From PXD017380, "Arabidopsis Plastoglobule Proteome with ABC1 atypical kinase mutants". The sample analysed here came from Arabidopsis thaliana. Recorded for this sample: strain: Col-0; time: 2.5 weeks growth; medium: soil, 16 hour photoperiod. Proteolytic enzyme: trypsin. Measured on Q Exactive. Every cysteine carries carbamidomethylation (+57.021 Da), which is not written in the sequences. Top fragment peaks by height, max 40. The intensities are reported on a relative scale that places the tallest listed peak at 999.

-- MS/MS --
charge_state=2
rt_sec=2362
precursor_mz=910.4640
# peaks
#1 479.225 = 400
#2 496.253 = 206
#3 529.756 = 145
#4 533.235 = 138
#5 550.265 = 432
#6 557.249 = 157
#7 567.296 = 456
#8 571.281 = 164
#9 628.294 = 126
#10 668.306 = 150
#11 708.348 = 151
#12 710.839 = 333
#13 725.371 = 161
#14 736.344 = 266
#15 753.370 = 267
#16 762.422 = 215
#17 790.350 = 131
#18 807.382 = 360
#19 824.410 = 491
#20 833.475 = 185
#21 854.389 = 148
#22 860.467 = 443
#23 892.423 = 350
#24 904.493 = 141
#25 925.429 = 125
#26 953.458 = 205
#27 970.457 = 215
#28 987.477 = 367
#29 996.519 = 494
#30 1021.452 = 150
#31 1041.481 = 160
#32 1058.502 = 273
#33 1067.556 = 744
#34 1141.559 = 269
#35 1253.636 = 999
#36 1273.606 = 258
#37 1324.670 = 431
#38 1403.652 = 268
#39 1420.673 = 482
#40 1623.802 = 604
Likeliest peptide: PVANNAWAYATNFVPGK
Assignment confidence: high
PTMs: none
Calculated monoisotopic mass: 1818.9053 Da
Precursor error: +4.5 ppm
Share of listed intensity explained: 72%
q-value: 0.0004
Stretches of unproven order: P1-V2, A3-N5, T11-N12, V14-K17
Interpreted peaks: b5-NH3 = 479.225, b5 = 496.253, b6-NH3 = 550.265, b6 = 567.296, b7-NH3 = 736.344, b7 = 753.370, y7 = 762.422, b8-NH3 = 807.382, b8 = 824.410, b9-NH3 = 970.457, b9 = 987.477, y9 = 996.519, b10-NH3 = 1041.481, b10 = 1058.502, y10 = 1067.556, b11-H2O = 1141.559, y11 = 1253.636, b12 = 1273.606, y12 = 1324.670, b13-NH3 = 1403.652, b13 = 1420.673, y15 = 1623.802